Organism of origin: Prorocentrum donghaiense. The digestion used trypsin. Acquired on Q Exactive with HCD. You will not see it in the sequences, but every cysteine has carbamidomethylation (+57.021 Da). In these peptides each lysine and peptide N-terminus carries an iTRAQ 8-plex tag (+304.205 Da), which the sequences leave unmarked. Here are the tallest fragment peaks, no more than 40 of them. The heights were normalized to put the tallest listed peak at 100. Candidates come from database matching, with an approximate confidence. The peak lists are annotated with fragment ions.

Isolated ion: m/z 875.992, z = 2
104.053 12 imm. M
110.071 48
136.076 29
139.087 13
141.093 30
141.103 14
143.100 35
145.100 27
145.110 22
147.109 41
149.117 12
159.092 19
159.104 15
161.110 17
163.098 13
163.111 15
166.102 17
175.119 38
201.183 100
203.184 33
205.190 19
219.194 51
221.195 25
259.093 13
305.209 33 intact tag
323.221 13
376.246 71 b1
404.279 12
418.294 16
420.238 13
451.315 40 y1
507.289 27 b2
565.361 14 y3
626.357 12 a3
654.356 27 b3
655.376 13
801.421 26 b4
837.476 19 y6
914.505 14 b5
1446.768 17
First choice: AMFFISNAGGK
Confidence: 0.99
Chemical formula: C66[13C]14H127N19[15N]2O20S; Intensity explained: 29%; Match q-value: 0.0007; Protein: Alanine--tRNA ligase (PCOR1329_LOCUS26152, A0ABN9S382); Observed mass: 1749.969 Da; Residues the ladder does not order: S6-A8